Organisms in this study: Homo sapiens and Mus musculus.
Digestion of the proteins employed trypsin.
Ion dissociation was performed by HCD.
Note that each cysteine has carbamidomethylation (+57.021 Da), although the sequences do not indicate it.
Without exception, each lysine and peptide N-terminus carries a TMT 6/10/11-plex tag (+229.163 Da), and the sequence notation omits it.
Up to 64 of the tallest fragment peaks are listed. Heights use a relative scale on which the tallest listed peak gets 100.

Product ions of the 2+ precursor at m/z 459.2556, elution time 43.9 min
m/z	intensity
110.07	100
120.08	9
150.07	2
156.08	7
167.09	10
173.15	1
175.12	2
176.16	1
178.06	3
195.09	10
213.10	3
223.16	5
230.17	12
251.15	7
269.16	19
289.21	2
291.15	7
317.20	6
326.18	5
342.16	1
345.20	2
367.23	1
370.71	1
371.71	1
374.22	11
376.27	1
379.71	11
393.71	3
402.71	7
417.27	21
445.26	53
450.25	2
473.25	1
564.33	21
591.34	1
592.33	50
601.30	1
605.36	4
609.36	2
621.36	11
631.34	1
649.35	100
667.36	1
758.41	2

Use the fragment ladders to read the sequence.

Precursor: m/z 459.2556; charge: 2+; neutral mass: 916.497 Da.

y ions, from the C-terminus, starting at water plus a proton (19.018):
y2 269.16: +250.14 = a gap that fits H + L/I (order open)
y3 326.18: +57.02 = G
y4 473.25: +147.07 = F
Last y -> MH+ (whole peptide): 444.25 = a gap that fits N + T, or Q + S, after taking off the terminal +229.16 (order open)

b series read N-terminus first; origin at a proton (1.007):
b1 317.20: +316.19 = S with the terminal +229.16
b2 374.22: +57.02 = G
b3 445.26: +71.04 = A
b4 592.33: +147.07 = F
b5 649.35: +57.02 = G
Final b -> MH+ less water: 250.14 = a gap that fits H + L/I (order open)

Putting the steps together: SGAFG(250.14 Da). This is not a full sequence.

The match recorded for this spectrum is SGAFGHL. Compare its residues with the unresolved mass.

Gap 250.14 -> HL (250.143)
The whole peptide comes to 916.497 Da, against 916.497 measured.

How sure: secure, 99%
Ions assigned: 269.16 [y(2)], 326.18 [y(3)], 473.25 [y(4)], 317.20 [b(1)], 374.22 [b(2)], 445.26 [b(3)], 592.33 [b(4)], 649.35 [b(5)], 393.71 [b(6)^2], 251.15 [y(2)-H2O], 631.34 [b(5)-H2O], 289.21 [a(1)], 417.27 [a(3)], 564.33 [a(4)], 621.36 [a(5)], 450.25 [prec-H2O^2], 167.09 [internal GH-CO], 195.09 [internal GH], 342.16 [internal FGH], 110.07 [immonium H], 120.08 [immonium F], 230.17 [whole tag]